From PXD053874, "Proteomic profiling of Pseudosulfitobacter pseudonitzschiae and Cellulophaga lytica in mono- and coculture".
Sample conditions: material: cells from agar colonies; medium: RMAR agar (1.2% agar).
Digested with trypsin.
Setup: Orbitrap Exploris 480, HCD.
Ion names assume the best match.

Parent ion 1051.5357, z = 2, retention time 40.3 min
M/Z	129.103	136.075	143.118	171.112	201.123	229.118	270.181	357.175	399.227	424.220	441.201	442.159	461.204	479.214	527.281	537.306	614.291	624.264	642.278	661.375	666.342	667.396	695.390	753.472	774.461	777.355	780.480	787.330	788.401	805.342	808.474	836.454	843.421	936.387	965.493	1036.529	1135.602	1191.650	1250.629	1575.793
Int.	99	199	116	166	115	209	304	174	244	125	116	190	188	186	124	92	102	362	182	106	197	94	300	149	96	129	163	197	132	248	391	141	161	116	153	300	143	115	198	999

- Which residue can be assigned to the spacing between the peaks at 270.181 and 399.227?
  It works out to 129.046, which fits glutamate (E) (residue mass 129.043).

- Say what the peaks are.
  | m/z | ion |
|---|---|
| 129.103 | y1-18 |
| 136.075 | imm. Y |
| 143.118 | a2 |
| 171.112 | b2 |
| 201.123 | internal VE-28 |
| 229.118 | internal VE |
| 270.181 | b3 |
| 357.175 | internal VEQ |
| 399.227 | b4 |
| 424.220 | y3 |
| 441.201 | internal PDLD |
| 527.281 | b5 |
| 537.306 | y4 |
| 666.342 | y5 |
| 788.401 | y14^2 |
| 836.454 | y7 |
| 843.421 | y15-18^2 |
| 965.493 | y8 |
| 1036.529 | y9 |
| 1135.602 | y10 |
| 1250.629 | y11 |
| 1575.793 | y14 |

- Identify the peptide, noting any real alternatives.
  - GIVEQPDLDVAEAVELYNK (prob. 99%)

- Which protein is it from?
  Nucleotide modification associated domain-containing protein (Celly_2321, F0RGF0, Cellulophaga lytica), residues 85 to 103.

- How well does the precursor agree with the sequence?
  Referenced to the computed m/z of 1051.5362, the error is -0.5 ppm.